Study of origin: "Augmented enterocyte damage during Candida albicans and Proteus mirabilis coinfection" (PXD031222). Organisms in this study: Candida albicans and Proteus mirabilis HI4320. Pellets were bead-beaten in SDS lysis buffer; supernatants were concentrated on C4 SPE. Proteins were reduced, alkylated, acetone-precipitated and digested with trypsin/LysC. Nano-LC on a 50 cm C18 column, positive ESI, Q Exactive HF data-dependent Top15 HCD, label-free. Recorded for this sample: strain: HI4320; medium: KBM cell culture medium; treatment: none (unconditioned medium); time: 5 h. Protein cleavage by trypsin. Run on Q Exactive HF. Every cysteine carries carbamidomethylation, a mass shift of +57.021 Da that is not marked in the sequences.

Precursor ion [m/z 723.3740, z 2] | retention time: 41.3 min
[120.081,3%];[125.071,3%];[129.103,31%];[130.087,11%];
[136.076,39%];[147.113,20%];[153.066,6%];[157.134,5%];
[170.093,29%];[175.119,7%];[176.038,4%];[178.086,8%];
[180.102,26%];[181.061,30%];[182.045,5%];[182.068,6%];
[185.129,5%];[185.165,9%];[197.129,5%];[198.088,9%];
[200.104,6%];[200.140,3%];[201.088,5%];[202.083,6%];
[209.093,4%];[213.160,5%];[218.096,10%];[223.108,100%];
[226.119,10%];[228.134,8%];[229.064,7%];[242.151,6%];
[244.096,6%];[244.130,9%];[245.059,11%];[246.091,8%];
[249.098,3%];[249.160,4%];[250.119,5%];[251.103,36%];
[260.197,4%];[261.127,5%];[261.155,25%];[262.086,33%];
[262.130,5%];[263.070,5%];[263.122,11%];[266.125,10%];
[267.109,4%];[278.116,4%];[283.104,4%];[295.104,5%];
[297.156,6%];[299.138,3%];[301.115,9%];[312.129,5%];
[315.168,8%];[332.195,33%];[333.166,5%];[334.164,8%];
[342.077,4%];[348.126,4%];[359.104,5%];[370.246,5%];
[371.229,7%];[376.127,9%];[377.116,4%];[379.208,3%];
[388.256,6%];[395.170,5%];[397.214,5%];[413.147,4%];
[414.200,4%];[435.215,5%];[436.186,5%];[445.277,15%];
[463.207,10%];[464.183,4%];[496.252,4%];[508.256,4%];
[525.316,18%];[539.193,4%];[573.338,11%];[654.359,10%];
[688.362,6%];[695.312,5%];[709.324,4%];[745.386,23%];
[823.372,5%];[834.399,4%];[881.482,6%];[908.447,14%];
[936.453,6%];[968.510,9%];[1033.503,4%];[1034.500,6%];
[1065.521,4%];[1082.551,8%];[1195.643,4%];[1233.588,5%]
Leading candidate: SYLNSNIEHQLK (confidence 99%)
Modifications: none
Elemental formula: C63H100N18O21
Precursor mass error: +1.7 ppm
Explained intensity: 35%
Cleavages seen: 9 of 11
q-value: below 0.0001
Source protein: LysR-family transcriptional regulator (leuO, B4F123)
Location: 147-158
Annotation:
129.10  y1-H2O
130.09  y1-NH3
136.08  Y immonium
147.11  y1
223.11  a2
251.10  b2
260.20  y2
297.16  internal LNS-H2O
315.17  internal LNS
370.25  y3-H2O
371.23  y3-NH3
379.21  internal HQL
388.26  y3
395.17  internal EHQ
508.26  internal IEHQ
525.32  y4
654.36  y5
881.48  y7
968.51  y8
1082.55  y9
1195.64  y10
Apparently also in the isolation window: NM(+15.99)NYYGDGAIANK, charge 2, m/z 723.82; its peaks: y2 261.16, b2 262.09, y3 332.20, b3 376.13, y4 445.28, b4 539.19, y6 573.34, y7 688.36, y8 745.39, y9 908.45